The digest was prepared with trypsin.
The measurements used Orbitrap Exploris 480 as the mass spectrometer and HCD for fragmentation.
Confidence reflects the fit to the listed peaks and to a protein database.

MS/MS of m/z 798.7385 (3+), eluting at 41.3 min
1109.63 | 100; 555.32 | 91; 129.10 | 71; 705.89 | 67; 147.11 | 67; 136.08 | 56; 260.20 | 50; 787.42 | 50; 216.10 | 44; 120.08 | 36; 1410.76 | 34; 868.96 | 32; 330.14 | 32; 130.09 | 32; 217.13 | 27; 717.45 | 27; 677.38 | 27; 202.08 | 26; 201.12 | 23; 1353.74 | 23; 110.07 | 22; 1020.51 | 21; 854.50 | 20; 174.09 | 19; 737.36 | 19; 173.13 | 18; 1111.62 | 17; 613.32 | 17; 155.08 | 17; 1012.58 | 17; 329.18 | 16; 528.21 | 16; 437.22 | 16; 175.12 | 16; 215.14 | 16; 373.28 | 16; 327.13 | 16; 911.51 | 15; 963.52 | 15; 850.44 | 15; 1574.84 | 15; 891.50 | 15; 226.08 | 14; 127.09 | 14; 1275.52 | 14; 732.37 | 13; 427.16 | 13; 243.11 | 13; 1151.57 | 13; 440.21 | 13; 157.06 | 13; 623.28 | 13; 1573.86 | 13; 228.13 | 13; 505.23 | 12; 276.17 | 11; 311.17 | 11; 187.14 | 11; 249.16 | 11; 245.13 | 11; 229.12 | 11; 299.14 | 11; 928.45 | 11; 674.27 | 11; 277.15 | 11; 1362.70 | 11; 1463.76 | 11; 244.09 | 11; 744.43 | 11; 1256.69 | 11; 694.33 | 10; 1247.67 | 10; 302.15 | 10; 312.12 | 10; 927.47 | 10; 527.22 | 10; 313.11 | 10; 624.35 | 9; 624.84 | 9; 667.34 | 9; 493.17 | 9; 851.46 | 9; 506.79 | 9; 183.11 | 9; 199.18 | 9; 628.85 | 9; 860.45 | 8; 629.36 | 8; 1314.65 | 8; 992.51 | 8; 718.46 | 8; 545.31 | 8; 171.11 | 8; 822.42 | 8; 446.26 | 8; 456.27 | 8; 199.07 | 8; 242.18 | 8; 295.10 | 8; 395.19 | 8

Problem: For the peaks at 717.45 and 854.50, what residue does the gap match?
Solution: The two peaks differ by 137.05; this matches histidine (H), residue mass 137.06.

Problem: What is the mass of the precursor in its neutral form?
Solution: 2393.194 Da, where the mass equals 3 times (m/z − 1.00728).

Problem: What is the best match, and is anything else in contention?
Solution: NSQNTLYYGPFPTGHGSSIILK
Confidence: 0.99

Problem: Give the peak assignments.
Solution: y11 (1109.63); y11^2 (555.32); y1-H2O (129.10); y14^2 (705.89); y1 (147.11); imm. Y (136.08); y2 (260.20); y15^2 (787.42); int. SQ (216.10); imm. F (120.08); y14 (1410.76); y16^2 (868.96); b3 (330.14); y1-NH3 (130.09); int. PF-CO (217.13); y7 (717.45); y13^2 (677.38); b2 (202.08); int. SI (201.12); y13 (1353.74); imm. H (110.07); y8 (854.50); a2 (174.09); int. SI-CO (173.13); int. GP (155.08); y10 (1012.58); int. NTL (329.18); b5-NH3 (528.21); int. TL (215.14); y3 (373.28); int. YY (327.13); y9 (911.51); int. GP-CO (127.09); b4-NH3 (427.16); int. QN (243.11); int. LYY (440.21); y3^2 (187.14); int. LY-CO (249.16); int. PF (245.13); int. YY-CO (299.14); int. LY (277.15); y12 (1256.69); a3 (302.15); b3-H2O (312.12); b5-H2O (527.22); b3-NH3 (313.11); y10^2 (506.79); int. SI-H2O (183.11); y12^2 (628.85); y16-NH3^2 (860.45); y9^2 (456.27); y2-H2O (242.18)

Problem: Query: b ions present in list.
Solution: b2 and b3.

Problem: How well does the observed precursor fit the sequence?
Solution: We calculate m/z 798.7411, so the error is -3.3 ppm.

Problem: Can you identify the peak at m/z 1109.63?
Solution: The peak at m/z 1109.63 is the ion y11, which here means the last 11 residues (PTGHGSSIILK), charge 1+.